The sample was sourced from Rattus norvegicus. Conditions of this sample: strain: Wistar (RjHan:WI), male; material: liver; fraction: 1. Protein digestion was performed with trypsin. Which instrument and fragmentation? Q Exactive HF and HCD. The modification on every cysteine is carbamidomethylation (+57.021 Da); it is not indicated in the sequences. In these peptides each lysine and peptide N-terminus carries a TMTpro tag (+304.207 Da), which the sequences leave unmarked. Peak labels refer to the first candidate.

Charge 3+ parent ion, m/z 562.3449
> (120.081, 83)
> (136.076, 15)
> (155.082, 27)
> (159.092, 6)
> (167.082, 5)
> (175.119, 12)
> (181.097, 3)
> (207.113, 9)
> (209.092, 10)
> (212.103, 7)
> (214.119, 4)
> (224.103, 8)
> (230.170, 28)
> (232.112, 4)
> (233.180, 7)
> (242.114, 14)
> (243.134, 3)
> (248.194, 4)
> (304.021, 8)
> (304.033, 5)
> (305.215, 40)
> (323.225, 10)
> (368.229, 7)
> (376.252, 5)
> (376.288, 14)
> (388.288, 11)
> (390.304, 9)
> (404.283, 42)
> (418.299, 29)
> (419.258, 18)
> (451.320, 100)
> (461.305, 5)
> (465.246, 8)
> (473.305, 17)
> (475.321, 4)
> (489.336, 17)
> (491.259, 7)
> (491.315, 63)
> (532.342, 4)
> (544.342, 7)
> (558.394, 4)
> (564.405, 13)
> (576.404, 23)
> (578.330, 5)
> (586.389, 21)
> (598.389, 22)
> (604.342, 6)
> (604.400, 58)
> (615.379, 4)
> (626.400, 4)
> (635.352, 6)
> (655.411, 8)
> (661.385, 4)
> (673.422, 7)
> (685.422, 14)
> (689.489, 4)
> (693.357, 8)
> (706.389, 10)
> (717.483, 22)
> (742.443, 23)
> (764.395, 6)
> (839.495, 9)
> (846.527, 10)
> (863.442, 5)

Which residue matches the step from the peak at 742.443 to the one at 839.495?
gap=97.052; residue=proline (P); residue mass=97.053

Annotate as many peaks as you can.
  451.320 y_1 +K
  598.389 y_2 +F
  685.422 y_3 +S
  742.443 y_4 +G
  839.495 y_5 +P
  404.283 b_1 +V
  491.315 b_2 +S
  604.400 b_3 +I
  717.483 b_4 +I
  846.527 b_5 +E
  473.305 b_2-H2O
  586.389 b_3-H2O
  376.288 a_1
  576.404 a_3
  689.489 a_4
  155.082 int(PG)
  224.103 int(PGS-H2O)
  242.114 int(PGS)
  243.134 int(IE)
  120.081 F immonium
  305.215 tag ion

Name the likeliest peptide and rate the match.
VSIIEPGSFK (0.99)

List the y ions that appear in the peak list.
y1, y2, y3, y4 and y5.

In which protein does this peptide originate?
17-beta-hydroxysteroid dehydrogenase type 6 (Hsd17b6, O54753), residues 201 to 210 (other genes whose proteins hold it: 2).

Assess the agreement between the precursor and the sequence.
theoretical_mz=562.3425; error=+4.3 ppm.